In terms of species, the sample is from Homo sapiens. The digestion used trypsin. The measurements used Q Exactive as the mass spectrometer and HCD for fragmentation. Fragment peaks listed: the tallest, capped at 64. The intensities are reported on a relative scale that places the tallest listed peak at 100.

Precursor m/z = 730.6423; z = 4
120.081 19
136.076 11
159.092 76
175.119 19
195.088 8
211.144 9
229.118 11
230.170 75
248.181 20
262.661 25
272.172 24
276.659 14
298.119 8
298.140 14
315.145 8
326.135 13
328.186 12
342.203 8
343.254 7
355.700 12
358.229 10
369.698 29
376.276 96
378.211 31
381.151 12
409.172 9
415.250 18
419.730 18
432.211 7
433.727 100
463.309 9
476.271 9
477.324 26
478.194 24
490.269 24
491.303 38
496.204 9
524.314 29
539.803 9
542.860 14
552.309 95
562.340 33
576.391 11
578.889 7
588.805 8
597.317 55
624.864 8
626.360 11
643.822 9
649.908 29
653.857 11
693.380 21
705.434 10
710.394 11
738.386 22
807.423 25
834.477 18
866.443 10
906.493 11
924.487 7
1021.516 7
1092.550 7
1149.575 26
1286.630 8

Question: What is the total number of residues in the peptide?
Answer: Number of residues: 22.

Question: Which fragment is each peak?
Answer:
  376.276 y1
  491.303 y2
  562.340 y3
  693.380 y4
  807.423 y5
  906.493 y6
  1021.516 y7
  1092.550 y8
  1149.575 y9
  1286.630 y10
  643.822 y10 2+
  358.229 b1
  415.250 b2
  552.309 b3
  276.659 b3 2+
  738.386 b4
  369.698 b4 2+
  866.443 b5
  433.727 b5 2+
  490.269 b6 2+
  539.803 b7 2+
  597.317 b8 2+
  653.857 b9 2+
  710.394 b10 2+
  588.805 b8-NH3 2+
  524.314 a3
  195.088 int GH
  229.118 int DL
  315.145 int WQ
  328.186 int IVD
  342.203 int DLL
  381.151 int HGAD
  159.092 imm W
  230.170 cleaved tag

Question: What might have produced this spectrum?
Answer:
1. [TMT6plex]-QGHWQIVDLLLTHGADVNMADK[TMT6plex]	near certain, 99%

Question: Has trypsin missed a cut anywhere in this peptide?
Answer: No missed sites.